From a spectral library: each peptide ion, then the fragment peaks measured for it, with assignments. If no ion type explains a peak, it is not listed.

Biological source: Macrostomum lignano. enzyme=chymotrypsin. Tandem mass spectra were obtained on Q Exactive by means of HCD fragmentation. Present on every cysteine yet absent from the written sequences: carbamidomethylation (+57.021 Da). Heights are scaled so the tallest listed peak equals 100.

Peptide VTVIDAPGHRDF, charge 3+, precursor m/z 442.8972
110.072 : 17 "immonium H"
120.081 : 32 "immonium F"
166.087 : 8 "y1"
173.129 : 100 "a2"
183.113 : 20 "b2-18"
185.165 : 44 "int(VI-28)"
201.123 : 42 "b2"
213.160 : 9 "int(VI)"
229.118 : 21 "int(ID)"
282.181 : 6 "b3-18"
287.641 : 2 "y4^2"
300.155 : 6 "int(IDA)"
328.187 : 17 "int(VID)"
364.677 : 40 "y6^2"
400.197 : 10 "y7^2"
457.709 : 4 "y8^2"
574.272 : 3 "y4"
631.295 : 13 "y5"
728.347 : 37 "y6"
799.385 : 21 "y7"
914.411 : 17 "y8"
1027.488 : 5 "y9"
ID confidence: very high, 99%

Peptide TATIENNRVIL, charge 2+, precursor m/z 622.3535
102.055 : 4 "immonium E"
132.102 : 11 "y1"
145.097 : 100 "a2"
173.092 : 65 "b2"
185.165 : 9 "int(VI-28)"
187.144 : 58 "int(TI-28)"
197.128 : 8 "int(TI-18)"
213.160 : 5 "int(VI)"
215.139 : 15 "int(TI)"
243.133 : 4 "int(IE)"
245.186 : 14 "y2"
256.129 : 37 "b3-18"
274.140 : 28 "b3"
369.213 : 9 "b4-18"
441.724 : 11 "b8-18^2"
450.730 : 6 "b8^2"
491.259 : 6 "b9-18^2"
514.235 : 5 "int(ENNR)"
614.398 : 6 "y5"
728.440 : 27 "y6"
839.480 : 8 "y7-18"
840.465 : 4 "y7-17"
857.485 : 55 "y7"
900.454 : 8 "b8"
970.569 : 24 "y8"
999.524 : 8 "b9"
1071.616 : 22 "y9"
ID confidence: very high, 99%